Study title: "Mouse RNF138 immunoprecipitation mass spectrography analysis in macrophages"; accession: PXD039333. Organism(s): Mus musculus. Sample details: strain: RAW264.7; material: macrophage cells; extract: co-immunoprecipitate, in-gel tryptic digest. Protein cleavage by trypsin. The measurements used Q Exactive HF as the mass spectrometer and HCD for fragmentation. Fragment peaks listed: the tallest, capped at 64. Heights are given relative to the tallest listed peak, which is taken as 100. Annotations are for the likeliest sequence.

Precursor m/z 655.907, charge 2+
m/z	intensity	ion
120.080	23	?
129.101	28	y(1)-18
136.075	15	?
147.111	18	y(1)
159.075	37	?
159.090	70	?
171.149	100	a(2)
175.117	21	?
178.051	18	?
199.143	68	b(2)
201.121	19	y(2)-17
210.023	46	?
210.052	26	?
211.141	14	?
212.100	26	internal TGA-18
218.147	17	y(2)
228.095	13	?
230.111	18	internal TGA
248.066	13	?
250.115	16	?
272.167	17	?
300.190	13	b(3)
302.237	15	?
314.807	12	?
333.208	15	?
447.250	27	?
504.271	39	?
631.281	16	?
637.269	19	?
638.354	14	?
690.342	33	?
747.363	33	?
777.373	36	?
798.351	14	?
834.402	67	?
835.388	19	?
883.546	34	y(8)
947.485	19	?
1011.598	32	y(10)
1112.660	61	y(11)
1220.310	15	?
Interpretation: VVTGATQPLLLAK
ID confidence: 90%
Alternatives: none
PTMs: none
Theoretical neutral mass: 1309.7969 Da
Bond coverage: 5 of 12
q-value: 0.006
Protein match: Zinc finger homeobox protein 4 (Zfhx4, Q9JJN2)
Precursor neutral mass: 1309.799 Da